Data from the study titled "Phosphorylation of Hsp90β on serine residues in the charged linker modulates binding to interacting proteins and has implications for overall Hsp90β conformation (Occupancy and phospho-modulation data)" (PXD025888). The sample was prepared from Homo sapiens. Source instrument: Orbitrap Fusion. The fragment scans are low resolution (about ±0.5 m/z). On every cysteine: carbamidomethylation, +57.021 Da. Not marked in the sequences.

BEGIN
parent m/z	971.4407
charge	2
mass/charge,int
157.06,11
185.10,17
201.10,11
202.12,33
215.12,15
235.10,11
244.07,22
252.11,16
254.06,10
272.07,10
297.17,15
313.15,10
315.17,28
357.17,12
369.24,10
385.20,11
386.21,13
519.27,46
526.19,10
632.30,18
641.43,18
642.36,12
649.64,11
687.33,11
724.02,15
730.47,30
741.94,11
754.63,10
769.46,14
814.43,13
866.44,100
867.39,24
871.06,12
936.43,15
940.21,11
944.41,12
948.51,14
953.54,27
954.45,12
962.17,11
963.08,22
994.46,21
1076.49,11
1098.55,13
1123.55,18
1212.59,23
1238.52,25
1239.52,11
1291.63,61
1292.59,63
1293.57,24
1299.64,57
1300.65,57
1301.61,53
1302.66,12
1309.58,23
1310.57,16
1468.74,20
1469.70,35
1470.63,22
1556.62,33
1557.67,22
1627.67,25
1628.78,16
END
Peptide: NSIASCADEQPHIGNYR[Label:13C(6)15N(4)]
P(correct): 99%
Alternative assignments: none in contention
PTMs: a heavy SILAC label on R17 | Mass error: -0.3 ppm | Explained intensity: 49% | Taxon: Homo sapiens
Annotated peaks: {"185.10": "y1", "202.12": "b2", "297.17": "b3-H2O", "315.17": "b3", "369.24": "b4-NH3", "386.21": "b4", "519.27": "y4", "632.30": "y5", "687.33": "b7-NH3", "769.46": "y6", "814.43": "y14++", "866.44": "y7", "867.39": "y7 13C", "871.06": "y15++", "994.46": "y8", "1076.49": "b10", "1123.55": "y9", "1238.52": "y10", "1239.52": "y10 13C", "1292.59": "y11-NH3 or b12-H2O", "1309.58": "y11", "1469.70": "y12", "1470.63": "y12 13C", "1556.62": "y13", "1557.67": "y13 13C", "1627.67": "y14", "1628.78": "y14 13C"}